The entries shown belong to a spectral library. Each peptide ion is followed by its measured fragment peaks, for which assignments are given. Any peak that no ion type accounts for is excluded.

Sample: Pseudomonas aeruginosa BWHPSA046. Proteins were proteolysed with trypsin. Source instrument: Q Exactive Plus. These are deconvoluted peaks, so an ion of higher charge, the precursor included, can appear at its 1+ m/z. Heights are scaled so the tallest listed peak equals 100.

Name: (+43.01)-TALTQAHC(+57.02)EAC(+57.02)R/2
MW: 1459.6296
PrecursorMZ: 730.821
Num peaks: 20
101.0715 13 Imm-Q
110.0729 16 Imm-H
145.0611 21 b1
175.1194 38 y1
198.0873 68 b2-H2O
216.0981 28 b2
329.1818 34 b3
412.2204 12 b4-H2O
430.2293 13 b4
507.6990 16 y8-NH3 2+
535.2288 14 y4
566.7372 31 y9 2+
623.2728 21 y10 2+
658.8008 18 y11 2+
695.2644 26 y5
722.3024 15 p-NH3 2+
832.3141 75 y6
903.3474 71 y7
1031.4165 43 y8
1132.4540 100 y9
Estimated confidence: 90%

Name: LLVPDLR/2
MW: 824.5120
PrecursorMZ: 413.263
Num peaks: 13
70.0661 10 Imm-P
72.0816 21 Imm-V
86.0970 100 Imm-L/I
175.1188 15 y1
199.1804 48 a2
227.1751 40 b2
250.6466 11 y4 2+
271.1759 3 y2-NH3
288.2028 53 y2
300.1792 2 y5 2+
500.2815 40 y4
599.3496 25 y5
712.4355 4 y6
Estimated confidence: 90%
Alternative assignments: ILVPDIR, probability 5%